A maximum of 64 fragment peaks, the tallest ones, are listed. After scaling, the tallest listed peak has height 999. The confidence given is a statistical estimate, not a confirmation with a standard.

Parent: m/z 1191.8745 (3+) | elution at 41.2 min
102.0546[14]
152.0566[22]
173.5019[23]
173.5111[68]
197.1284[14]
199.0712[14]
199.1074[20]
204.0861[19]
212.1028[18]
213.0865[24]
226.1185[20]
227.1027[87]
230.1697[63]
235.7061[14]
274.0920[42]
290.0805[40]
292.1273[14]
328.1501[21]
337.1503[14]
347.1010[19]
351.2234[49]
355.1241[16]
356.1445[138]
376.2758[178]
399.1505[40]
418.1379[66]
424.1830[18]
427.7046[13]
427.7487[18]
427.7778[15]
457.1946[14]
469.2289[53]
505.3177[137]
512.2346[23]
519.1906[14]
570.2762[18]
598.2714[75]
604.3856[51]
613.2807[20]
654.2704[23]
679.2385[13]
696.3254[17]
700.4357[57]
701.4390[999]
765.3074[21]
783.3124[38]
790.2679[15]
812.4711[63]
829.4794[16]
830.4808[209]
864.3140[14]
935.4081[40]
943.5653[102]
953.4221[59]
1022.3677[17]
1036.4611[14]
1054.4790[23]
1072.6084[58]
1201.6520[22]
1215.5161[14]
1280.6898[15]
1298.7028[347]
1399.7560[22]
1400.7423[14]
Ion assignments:
* 376.2758 = y1 +K[TMT6plex]
* 505.3177 = y2 +E
* 604.3856 = y3 +V
* 701.4390 = y4 +P
* 351.2234 = y4++
* 830.4808 = y5 +E
* 943.5653 = y6 +L
* 1072.6084 = y7 +E
* 1201.6520 = y8 +E
* 1298.7028 = y9 +P
* 1399.7560 = y10 +T
* 226.1185 = b3 +GPA
* 654.2704 = b7
* 783.3124 = b8 +E
* 953.4221 = b10 +GI
* 812.4711 = y5-H2O
* 1280.6898 = y9-H2O
* 337.1503 = b4-H2O
* 424.1830 = b5-H2O
* 765.3074 = b8-H2O
* 935.4081 = b10-H2O
* 1036.4611 = b11-H2O
* 197.1284 = internal PV
* 199.1074 = internal TP
* 213.0865 = internal PD
* 227.1027 = internal PE
* 290.0805 = internal EC[Carbamidomethyl]
* 328.1501 = internal TPE
* 347.1010 = internal GEC[Carbamidomethyl]
* 356.1445 = internal PEE
* 399.1505 = internal PDEG
* 418.1379 = internal C[Carbamidomethyl]EQ
* 457.1946 = internal TPEE
* 469.2289 = internal PEEL
* 512.2346 = internal PDEGI
* 598.2714 = internal PEELE
* 613.2807 = internal PDEGIT
* 102.0546 = immonium E
* 230.1697 = intact tag
Putative IDs:
1) GPAESPDEGITTTEGEGEC[Carbamidomethyl]EQTPEELEPVEK[TMT6plex]: 0.99
Precursor error: -0.6 ppm
Matched intensity: 86%
Bonds covered: 14 of 30
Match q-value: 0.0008
Protein: Microtubule-associated protein 1B (MAP1B, P46821)
Residues: 887-917

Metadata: Sample species: Homo sapiens. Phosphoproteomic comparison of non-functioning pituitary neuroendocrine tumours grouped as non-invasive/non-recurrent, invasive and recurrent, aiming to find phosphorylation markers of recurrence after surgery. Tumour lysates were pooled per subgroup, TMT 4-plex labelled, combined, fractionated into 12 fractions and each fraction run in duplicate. Experimental condition: material: pituitary tumour tissue; clinical group: non-functioning pituitary tumour; extract: TiO2 phosphopeptide enrichment; tmt channels: non-invasive/non-recurrent (126), invasive (127, 129), recurrent (130); fraction: bRPLC fraction 6. Proteins were digested with trypsin. Data were collected with HCD fragmentation on LTQ Orbitrap.